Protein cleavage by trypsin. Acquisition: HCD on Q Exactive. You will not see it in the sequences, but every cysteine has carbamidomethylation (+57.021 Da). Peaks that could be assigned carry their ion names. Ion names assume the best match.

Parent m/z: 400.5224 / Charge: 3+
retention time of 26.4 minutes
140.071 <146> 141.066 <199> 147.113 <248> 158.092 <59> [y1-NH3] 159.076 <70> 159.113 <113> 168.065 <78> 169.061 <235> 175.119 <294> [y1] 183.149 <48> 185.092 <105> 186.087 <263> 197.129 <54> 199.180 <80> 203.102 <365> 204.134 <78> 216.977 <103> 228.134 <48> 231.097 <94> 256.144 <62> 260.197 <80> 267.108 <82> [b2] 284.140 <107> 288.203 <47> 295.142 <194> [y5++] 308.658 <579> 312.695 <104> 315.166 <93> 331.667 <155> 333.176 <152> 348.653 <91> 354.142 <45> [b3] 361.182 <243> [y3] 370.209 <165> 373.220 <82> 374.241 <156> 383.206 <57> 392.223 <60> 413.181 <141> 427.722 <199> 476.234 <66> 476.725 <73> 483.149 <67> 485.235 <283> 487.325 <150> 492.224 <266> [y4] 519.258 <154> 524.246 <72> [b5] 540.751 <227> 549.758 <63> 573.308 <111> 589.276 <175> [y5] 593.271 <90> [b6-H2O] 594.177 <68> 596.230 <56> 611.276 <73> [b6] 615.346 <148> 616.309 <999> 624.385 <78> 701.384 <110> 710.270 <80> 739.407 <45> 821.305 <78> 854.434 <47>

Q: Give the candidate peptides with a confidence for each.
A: HESLGSPMGER, 99%

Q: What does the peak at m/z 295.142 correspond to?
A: m/z 295.142 is assigned as y5++, that is, the last 5 residues (PMGER), charge 2+.

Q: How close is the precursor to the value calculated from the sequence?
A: Against the calculated m/z of 400.5206, the error is +4.4 ppm.

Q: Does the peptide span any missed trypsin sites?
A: Zero missed sites.